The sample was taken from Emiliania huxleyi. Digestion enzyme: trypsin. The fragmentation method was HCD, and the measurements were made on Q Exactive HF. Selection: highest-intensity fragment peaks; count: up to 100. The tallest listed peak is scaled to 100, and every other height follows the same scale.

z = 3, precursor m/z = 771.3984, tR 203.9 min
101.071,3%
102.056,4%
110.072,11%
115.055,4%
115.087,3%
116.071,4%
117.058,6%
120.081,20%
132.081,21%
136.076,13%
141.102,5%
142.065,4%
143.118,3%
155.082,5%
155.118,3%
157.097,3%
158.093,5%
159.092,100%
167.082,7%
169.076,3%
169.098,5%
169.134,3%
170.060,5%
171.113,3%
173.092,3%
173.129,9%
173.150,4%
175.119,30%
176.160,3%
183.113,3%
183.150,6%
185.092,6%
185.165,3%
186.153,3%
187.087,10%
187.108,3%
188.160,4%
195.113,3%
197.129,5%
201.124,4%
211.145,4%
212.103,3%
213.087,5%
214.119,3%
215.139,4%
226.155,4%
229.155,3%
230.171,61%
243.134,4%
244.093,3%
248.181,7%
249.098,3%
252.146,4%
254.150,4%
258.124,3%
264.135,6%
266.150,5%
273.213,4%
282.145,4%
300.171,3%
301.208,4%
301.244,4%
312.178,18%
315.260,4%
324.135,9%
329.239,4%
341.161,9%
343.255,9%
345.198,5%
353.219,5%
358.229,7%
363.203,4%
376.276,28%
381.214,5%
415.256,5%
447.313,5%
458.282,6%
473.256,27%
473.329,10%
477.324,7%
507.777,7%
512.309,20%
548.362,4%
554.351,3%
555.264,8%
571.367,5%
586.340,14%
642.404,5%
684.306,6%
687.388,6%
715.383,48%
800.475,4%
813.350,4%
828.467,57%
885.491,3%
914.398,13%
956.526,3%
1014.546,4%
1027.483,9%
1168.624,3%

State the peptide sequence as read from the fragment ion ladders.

The neutral mass calculated from the precursor m/z 771.3984 and charge 3+ is 2311.173 Da.

y ions read from the C-terminal end; the starting point is water plus a proton (19.018):
y1 175.119: +156.101 = R
y2 312.178: +137.059 = H
y4 555.264: +243.086 = a gap (could be D + Q, or E + N, or G + W, in either order)
y5 684.306: +129.042 = E
y6 813.350: +129.044 = E
y7 914.398: +101.048 = T
y8 1027.483: +113.085 = L/I
Subtract the last y ion from the whole peptide (MH+): 1284.70 = unidentified residues

Start at 1.007 (a proton) and follow the b series from the N-terminus:
b1 358.229: +357.222 = Q with the terminal +229.16
b2 473.256: +115.027 = D
b3 586.340: +113.084 = L/I
b4 715.383: +129.043 = E
b5 828.467: +113.084 = L/I
b6 1014.546: +186.079 = W

Joining the ladders at b 1014.546 and y 1027.483: 271.16 = unidentified residues

From these steps alone: (+229.16)-QDLELW(271.16 Da)LTEE(243.086 Da)HR. Read L as L or I.

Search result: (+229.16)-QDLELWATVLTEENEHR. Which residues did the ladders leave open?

ATV weighs 271.153, for the gap of 271.16.
NE weighs 243.086, for the gap of 243.086.
Total: 2311.165 Da calculated, 2311.173 Da from the precursor.

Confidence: 99%
Identified fragments: 175.119 y1 | 312.178 y2 | 555.264 y4 | 684.306 y5 | 813.350 y6 | 914.398 y7 | 1027.483 y8 | 358.229 b1 | 473.256 b2 | 586.340 b3 | 715.383 b4 | 828.467 b5 | 1014.546 b6 | 158.093 y1-NH3 | 1168.624 b8-H2O | 687.388 a4 | 800.475 a5 | 155.082 int. AT-H2O | 173.092 int. AT | 173.129 int. TV-CO | 183.113 int. TV-H2O | 197.129 int. LT-H2O | 201.124 int. TV | 215.139 int. LT | 243.134 int. LE | 244.093 int. EN | 258.124 int. WA | 300.171 int. LW | 415.256 int. TVLT | 101.071 immonium Q | 102.056 immonium E | 110.072 immonium H | 159.092 immonium W | 230.171 intact tag